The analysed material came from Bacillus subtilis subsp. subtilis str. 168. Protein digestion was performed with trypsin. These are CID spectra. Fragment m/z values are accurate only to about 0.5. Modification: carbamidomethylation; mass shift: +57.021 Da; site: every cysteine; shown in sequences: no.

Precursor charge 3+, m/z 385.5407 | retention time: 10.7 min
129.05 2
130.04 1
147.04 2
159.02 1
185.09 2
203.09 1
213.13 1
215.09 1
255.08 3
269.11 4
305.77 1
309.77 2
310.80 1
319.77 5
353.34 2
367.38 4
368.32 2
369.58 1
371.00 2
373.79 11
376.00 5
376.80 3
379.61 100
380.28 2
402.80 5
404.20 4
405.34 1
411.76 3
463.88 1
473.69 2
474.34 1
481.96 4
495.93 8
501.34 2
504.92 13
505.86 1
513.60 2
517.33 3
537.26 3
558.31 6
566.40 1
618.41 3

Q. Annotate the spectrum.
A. 404.20 y3 +AWK, 517.33 y4 +L, 618.41 y5 +T, 309.77 y5(2+), 537.26 b5, 319.77 b6(2+) +T, 411.76 b8(2+) +LA, 504.92 b9(2+) +W, 495.93 b9-H2O(2+), 379.61 p-H2O(3+), 405.34 y3+i

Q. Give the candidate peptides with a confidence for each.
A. GGREHTLAWK - 0.95